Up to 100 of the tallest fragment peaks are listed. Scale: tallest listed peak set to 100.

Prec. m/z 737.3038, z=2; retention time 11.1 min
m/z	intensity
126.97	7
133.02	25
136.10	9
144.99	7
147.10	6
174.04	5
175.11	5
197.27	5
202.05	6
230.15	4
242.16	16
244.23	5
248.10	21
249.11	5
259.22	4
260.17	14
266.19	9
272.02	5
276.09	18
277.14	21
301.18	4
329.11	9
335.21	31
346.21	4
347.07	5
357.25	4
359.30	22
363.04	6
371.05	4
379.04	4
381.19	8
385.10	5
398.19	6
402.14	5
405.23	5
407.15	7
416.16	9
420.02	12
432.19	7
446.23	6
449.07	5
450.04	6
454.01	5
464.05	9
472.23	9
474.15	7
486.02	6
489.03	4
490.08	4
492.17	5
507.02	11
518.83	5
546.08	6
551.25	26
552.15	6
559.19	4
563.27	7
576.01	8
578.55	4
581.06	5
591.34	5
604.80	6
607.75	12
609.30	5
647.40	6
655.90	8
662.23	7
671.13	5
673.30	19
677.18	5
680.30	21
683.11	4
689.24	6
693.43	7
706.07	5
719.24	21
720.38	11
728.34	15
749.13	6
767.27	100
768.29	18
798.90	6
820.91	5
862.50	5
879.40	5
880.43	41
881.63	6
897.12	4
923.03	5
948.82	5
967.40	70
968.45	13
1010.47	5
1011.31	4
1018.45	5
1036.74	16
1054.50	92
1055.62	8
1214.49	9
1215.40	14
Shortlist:
* GSDC(+57.02)SSLSESESTK | 99%
Molecular formula: C55H92N16O29S
Calculated mass: 1472.5937 Da
Mass error: -0.4 ppm
Intensity explained: 54%
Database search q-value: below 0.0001
From protein: C-myc promoter-binding protein (DENND4A, Q7Z401)
Neutral mass: 1472.593 Da
Labelled peaks:
b2-H2O: 126.97
b2: 144.99
y1: 147.10
y2-H2O: 230.15
b3-H2O: 242.16
y2: 248.10
b3: 260.17
y3: 335.21
b4-H2O: 402.14
b4: 420.02
y4-H2O: 446.23
b5-H2O: 489.03
b5: 507.02
y5: 551.25
y5 isotope: 552.15
y11++: 607.75
y6: 680.30
b7-H2O: 689.24
parent-H2O++: 728.34
y7: 767.27
y7 isotope: 768.29
y8-H2O: 862.50
y8: 880.43
y8 isotope: 881.63
y9: 967.40
y9 isotope: 968.45
b10: 1010.47
y10: 1054.50
y10 isotope: 1055.62
y11: 1214.49

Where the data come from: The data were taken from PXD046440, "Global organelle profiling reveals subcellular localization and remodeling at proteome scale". Organisms in this study: Homo sapiens and Human coronavirus OC43. Experimental condition: strain: HEK293; material: cells. The digestion used trypsin. Setup: Orbitrap Fusion Lumos, HCD. Fragment tolerance: 0.5 m/z.